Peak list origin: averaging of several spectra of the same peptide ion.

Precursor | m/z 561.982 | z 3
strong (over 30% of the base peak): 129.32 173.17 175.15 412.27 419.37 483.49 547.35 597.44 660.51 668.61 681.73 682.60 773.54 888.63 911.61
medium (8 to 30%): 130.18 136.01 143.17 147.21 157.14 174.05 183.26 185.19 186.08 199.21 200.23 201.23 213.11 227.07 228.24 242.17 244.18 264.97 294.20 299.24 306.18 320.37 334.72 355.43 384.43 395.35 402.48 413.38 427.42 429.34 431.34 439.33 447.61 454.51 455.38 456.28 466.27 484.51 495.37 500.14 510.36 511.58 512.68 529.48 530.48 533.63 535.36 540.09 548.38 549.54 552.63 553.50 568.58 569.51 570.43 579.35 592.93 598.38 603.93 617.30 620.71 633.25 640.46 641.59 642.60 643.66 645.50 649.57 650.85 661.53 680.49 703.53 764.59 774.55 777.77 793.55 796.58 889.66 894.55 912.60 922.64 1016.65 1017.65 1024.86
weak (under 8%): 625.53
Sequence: RAALANAQDILQLMR (prob. 0.99)
Calculated monoisotopic mass: 1682.9250 Da
Intensity explained: 52%
Residues the ladder does not order: A2-L4
Peak labels:
y1 +R	175.15
y2 +M	306.18
y3 +L	419.37
y4 +Q	547.35
y5 +L	660.51
y6 +I	773.54
y7 +D	888.63
y8 +Q	1016.65
y14++	764.59
b4	412.27
b5 +A	483.49
b6 +N	597.44
b7 +A	668.61
b8 +Q	796.58
b9 +D	911.61
b4-NH3	395.35
a1	129.32
a2	200.23
b3 or b6++	299.24
b11++ or a6	569.51
b4 13C	413.38
b5 13C	484.51
y4 13C	548.38
b6 13C	598.38
y5 13C	661.53
y6 13C	774.55
y7 13C	889.66
b9 13C	912.60
y8 13C	1017.65

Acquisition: The sample was sourced from Zea mays. The fragments were produced by HCD. Fragment masses are of low resolution, good to about 0.5 m/z.